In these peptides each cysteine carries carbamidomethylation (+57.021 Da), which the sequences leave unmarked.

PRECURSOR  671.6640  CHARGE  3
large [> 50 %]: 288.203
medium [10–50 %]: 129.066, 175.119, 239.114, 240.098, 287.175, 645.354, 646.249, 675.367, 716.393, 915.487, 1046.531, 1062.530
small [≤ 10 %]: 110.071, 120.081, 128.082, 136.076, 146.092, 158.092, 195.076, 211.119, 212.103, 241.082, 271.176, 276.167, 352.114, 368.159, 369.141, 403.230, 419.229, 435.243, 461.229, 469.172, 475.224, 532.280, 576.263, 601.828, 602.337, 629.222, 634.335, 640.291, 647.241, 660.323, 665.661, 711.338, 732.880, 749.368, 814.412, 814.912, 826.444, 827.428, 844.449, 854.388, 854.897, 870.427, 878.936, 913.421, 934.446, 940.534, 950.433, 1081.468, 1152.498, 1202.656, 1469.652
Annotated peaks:
F immonium 120.081
Y immonium 136.076
y1-NH3 158.092
y1 175.119
b2-H2O 239.114
b2-NH3 240.098
y2-NH3 271.176
y2 288.203
b3-H2O 368.159
b3-NH3 369.141
y3 403.230
internal-DFK[Dimethyl] 419.229
internal-FK[Dimethyl]M 435.243
b7-H2O++ 475.224
b9-H2O++ 576.263
y10++ 601.828
b10-H2O++ 640.291
y5 645.354
b5-H2O 646.249
prec-H2O+++ 665.661
y11++ 675.367
y6 716.393
y12++ 732.880
y13++ 814.412
y13++ isotope 814.912
y7-H2O 826.444
y7-NH3 827.428
y7 844.449
b14-H2O++ 854.388
b14-H2O++ isotope 854.897
y14-NH3++ 870.427
y14++ 878.936
y8 915.487
y15-NH3++ 934.446
b7-NH3 950.433
y9 1046.531
b8-NH3 1081.468
b9-NH3 1152.498
y10 1202.656
Hits:
  QQEYDFK[Dimethyl]MAQALEDLR (fairly high)
PTMs: dimethylation on K7; Calculated monoisotopic mass: 2011.9673 Da; Precursor error: +1.4 ppm; Intensity explained: 76%; Backbone bonds with an ion: 13 of 15; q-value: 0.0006; Protein match: Lamin-B2 (Lmnb2, P21619); Precursor neutral mass: 2011.970 Da; Stretches of unproven order: L12-E13

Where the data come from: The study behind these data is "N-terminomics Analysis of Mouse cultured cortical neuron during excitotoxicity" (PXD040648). The sample was obtained from Mus musculus. Recorded for this sample: strain: C57BL/6; material: primary cortical neurons (embryonic, 7 days in vitro); medium: neurobasal medium with B27; extract: N-terminal peptide enrichment (TAILS); fraction: fraction 2. enzyme=trypsin. Mass spectrometer LTQ Orbitrap, fragmentation HCD.